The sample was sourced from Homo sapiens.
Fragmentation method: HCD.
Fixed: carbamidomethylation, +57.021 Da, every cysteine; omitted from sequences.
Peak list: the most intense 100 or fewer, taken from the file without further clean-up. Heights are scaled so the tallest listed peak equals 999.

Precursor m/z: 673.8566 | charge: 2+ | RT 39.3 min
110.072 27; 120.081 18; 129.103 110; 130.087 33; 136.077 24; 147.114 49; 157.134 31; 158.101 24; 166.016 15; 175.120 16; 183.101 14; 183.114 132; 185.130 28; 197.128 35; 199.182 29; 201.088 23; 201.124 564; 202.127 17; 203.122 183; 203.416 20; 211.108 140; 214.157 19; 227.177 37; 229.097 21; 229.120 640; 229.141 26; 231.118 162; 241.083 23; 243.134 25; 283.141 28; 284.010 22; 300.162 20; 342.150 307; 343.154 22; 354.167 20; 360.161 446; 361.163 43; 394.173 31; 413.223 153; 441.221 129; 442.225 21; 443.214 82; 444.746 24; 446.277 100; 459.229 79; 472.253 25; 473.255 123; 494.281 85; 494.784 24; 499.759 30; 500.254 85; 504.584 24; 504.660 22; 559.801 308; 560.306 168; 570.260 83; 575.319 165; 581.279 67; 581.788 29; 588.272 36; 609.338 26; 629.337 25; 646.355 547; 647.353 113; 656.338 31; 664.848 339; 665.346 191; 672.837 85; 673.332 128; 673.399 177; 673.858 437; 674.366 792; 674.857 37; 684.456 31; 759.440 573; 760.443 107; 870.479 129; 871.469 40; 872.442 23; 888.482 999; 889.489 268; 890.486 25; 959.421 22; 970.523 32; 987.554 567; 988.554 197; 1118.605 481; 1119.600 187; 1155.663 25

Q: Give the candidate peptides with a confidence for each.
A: EVMVELAENGKK (confidence 99%)

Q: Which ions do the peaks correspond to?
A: 147.114 -> y1 +K, 446.277 -> y4 +NGK, 575.319 -> y5 +E, 646.355 -> y6 +A, 759.440 -> y7 +L, 888.482 -> y8 +E, 444.746 -> y8 2+, 987.554 -> y9 +V, 494.281 -> y9 2+, 559.801 -> y10 2+ +M, 609.338 -> y11 2+ +V, 229.120 -> b2 +EV, 360.161 -> b3 +M, 459.229 -> b4 +V, 588.272 -> b5 +E, 129.103 -> y1-H2O, 130.087 -> y1-NH3, 870.479 -> y8-H2O, 970.523 -> y9-NH3, 211.108 -> b2-H2O, 342.150 -> b3-H2O, 441.221 -> b4-H2O, 570.260 -> b5-H2O, 201.124 -> a2, 664.848 -> parent-H2O 2+, 673.858 -> parent 2+, 157.134 -> internal-LA-CO, 185.130 -> internal-LA, 201.088 -> internal-AE, 203.122 -> internal-VM-CO, 231.118 -> internal-VM, 243.134 -> internal-EL, 443.214 -> internal-ELAE, 202.127 -> a2 13C, 343.154 -> b3-H2O 13C, 361.163 -> b3 13C, 442.225 -> b4-H2O 13C, 494.784 -> y9 2+ 13C, 560.306 -> y10 2+ 13C, 647.353 -> y6 13C, 665.346 -> parent-H2O 2+ 13C, 760.443 -> y7 13C, 889.489 -> y8 13C, 890.486 -> y8 13C2, 988.554 -> y9 13C